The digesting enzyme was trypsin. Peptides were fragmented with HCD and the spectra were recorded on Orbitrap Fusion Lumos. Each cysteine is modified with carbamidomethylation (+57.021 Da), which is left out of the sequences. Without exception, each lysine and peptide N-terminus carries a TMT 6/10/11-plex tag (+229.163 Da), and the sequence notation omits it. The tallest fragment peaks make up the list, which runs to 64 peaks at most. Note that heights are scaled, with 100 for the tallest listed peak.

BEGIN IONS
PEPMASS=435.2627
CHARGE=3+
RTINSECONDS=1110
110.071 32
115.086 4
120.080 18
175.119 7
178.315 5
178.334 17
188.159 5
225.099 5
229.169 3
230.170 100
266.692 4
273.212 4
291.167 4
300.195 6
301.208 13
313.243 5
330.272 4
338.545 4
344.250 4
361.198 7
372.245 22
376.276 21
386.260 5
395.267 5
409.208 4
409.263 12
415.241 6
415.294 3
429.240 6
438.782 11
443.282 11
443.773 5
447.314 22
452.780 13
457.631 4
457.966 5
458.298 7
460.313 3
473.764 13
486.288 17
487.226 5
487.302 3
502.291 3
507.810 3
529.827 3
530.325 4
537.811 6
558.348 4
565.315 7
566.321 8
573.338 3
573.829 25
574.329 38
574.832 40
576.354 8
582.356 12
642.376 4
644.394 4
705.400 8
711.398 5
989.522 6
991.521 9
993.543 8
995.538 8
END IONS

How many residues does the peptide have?
It contains 8 residues.

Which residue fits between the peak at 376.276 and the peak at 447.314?
They sit 71.038 apart, and that matches alanine (A) (residue mass 71.037).

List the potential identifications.
  AAAREEAK [0.99]

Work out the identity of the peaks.
230.170 intact tag, 273.212 a1, 300.195 b4 2+, 301.208 b1, 344.250 a2, 372.245 b2, 376.276 y1, 429.240 b6 2+, 443.282 b3, 447.314 y2, 502.291 y7 2+, 558.348 y3-H2O, 576.354 y3, 582.356 b4-NH3, 705.400 y4, 711.398 b5-NH3

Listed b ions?
b1, b2, b3, b4 and b6.

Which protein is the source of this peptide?
tRNA methyltransferase 10 homolog C (TRMT10C, Q7L0Y3), residues 154 to 161.

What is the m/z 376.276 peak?
The m/z 376.276 peak is y1, meaning the last residue (K), charge 1+.